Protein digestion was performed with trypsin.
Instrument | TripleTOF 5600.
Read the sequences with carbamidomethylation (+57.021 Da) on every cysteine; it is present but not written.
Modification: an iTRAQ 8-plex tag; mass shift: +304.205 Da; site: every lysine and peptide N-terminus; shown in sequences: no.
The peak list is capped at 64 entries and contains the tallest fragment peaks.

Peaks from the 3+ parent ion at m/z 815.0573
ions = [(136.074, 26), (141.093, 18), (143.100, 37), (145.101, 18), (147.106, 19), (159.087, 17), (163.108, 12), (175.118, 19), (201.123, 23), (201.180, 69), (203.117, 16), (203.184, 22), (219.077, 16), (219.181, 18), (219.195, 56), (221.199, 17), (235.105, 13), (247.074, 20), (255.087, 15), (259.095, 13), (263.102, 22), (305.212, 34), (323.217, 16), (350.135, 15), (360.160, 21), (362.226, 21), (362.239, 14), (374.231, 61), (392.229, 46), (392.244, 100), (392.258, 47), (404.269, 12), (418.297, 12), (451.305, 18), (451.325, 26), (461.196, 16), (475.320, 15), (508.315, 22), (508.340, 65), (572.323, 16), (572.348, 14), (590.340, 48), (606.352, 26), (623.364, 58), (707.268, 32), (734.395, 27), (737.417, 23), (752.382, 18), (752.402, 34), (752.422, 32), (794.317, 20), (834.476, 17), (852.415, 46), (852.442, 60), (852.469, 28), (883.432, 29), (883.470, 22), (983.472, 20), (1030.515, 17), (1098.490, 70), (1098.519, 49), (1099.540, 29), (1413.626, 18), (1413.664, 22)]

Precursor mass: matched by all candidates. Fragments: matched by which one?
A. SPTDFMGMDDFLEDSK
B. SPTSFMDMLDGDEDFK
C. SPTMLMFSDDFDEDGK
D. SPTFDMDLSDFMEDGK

Candidate D: SPTFDMDLSDFMEDGK. b and y ions that find a matching peak: 5 for A, 3 for B, 7 for C and 12 for D.

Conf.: 0.99
Peak assignments: 305.212 cleaved tag; 350.135 internal-SDF; 360.160 internal-MDL; 392.244 b1; 451.325 y1; 508.340 y2; 572.323 b3-18; 590.340 b3; 606.352 y3-17; 623.364 y3; 707.268 internal-PTFDMD; 734.395 y4-18; 737.417 b4; 752.402 y4; 852.442 b5; 983.472 b6; 1030.515 y6; 1098.519 b7; 1413.664 b10